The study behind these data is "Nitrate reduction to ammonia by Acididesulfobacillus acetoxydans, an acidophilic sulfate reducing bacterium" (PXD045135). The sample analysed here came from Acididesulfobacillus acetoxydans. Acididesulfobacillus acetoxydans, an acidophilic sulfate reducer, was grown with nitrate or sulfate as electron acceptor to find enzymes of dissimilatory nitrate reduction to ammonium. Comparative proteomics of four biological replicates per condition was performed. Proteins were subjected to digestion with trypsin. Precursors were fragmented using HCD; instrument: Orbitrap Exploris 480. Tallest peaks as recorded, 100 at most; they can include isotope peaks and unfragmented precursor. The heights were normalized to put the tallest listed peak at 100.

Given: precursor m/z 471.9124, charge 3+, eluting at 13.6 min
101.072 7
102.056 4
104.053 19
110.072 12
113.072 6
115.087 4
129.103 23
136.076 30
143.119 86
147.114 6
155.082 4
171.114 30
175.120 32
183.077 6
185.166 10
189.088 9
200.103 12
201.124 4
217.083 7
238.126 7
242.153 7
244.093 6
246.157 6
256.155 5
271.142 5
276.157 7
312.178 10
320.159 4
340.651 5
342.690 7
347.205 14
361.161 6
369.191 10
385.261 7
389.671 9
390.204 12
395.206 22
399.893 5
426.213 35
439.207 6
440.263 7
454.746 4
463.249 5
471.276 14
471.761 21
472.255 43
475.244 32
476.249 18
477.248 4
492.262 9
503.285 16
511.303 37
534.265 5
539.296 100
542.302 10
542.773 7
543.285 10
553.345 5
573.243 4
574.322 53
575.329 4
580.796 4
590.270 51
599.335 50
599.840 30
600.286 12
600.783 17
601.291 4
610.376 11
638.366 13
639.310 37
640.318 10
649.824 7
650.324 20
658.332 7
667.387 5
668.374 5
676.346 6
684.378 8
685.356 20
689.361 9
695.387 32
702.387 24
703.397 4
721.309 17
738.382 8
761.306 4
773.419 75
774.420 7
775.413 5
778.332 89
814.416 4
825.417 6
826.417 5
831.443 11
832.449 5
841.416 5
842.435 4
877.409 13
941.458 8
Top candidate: SHGLPPSVYETAR
Confidence in the match: 90%
Other contenders: none found
PTMs: none | Calculated monoisotopic mass: 1412.7048 Da | Precursor mass error: +7.4 ppm | Cleavages seen: 8 of 12 | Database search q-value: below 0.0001 | Taxon: Acididesulfobacillus acetoxydans | Order not fixed by the main ion series: S1-L4, Y9-E10
Annotation: 175.12 y1; 246.16 y2; 347.21 y3; 639.31 y5; 320.16 y5 2+; 738.38 y6; 825.42 y7; 395.21 b4; 492.26 b5; 676.35 b7; 775.41 b8; 534.27 b10 2+; 658.33 b7-H2O; 102.06 imm E; 110.07 imm H; 136.08 imm Y; 640.32 y5 isotope; 826.42 y7 isotope
Probably co-isolated: RPDGIVGMDYHR, 3+, precursor 472.57. Ions: 312.18 y2; 369.19 b3; 426.21 b4; 475.24 y3; 539.30 b5; 590.27 y4; 638.37 b6; 695.39 b7; 721.31 y5; 778.33 y6; 877.41 y7; 941.46 b9